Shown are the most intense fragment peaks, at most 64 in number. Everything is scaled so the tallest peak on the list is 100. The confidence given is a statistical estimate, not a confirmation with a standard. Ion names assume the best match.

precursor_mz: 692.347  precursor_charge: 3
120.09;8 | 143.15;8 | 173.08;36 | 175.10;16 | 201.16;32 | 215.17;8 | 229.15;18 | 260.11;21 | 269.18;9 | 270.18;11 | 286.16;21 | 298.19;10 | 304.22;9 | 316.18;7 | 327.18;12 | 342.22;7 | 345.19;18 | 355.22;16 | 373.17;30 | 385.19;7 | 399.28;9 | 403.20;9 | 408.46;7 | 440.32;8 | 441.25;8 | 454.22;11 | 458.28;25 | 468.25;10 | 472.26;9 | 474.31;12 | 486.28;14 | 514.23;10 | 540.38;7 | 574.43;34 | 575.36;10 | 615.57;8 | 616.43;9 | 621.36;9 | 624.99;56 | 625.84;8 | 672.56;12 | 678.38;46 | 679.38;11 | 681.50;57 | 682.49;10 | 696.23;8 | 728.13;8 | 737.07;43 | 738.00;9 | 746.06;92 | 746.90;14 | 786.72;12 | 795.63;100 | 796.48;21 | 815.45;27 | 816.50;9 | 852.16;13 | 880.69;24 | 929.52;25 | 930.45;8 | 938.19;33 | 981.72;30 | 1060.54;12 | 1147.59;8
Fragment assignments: 175.10 y1+, 304.22 y2+, 403.20 y3+, 474.31 y4+, 621.36 y5+, 678.38 y6+, 815.45 y7+, 408.46 y7++, 929.52 y8+, 1060.54 y9+, 1147.59 y10+, 574.43 y10++, 624.99 y11++, 681.50 y12++, 746.06 y13++, 795.63 y14++, 852.16 y15++, 880.69 y16++, 938.19 y17++, 981.72 y18++, 201.16 b2+, 316.18 b3+, 373.17 b4+, 486.28 b5+, 728.13 b14++, 286.16 y2-H2O+, 385.19 y3-H2O+, 737.07 y13-H2O++, 298.19 b3-H2O+, 355.22 b4-H2O+, 468.25 b5-H2O+, 173.08 a2+, 345.19 a4+, 458.28 a5+, 120.09 immonium F, 679.38 y6+ isotope, 816.50 y7+ isotope, 930.45 y8+ isotope
Interpretation: LSDGLVEITSMNHGFAVER - 99%
Mods: none
Share of listed intensity explained: 77%
Protein: Carbamoyl phosphate synthase small chain (carA, A0A7Y7QRV3)
Protein positions: 318-336
Neutral mass: 2074.019 Da

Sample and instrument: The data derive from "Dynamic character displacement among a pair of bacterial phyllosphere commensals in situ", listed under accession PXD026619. Species listed for the study: Rhizobium sp. Leaf68 and Sphingomonas sp. Leaf257. Two leaf commensal bacteria, Sphingomonas Leaf257 and Rhizobium Leaf68, were recovered from Arabidopsis phyllosphere after mono- or co-colonization and their proteomes compared. Growth on agar served as a reference to in planta conditions. The aim was to test whether co-occurrence shifts proteome allocation. Protease used: trypsin. Fragmentation: HCD; instrument: Orbitrap Fusion. Fragment m/z values are accurate only to about 0.5.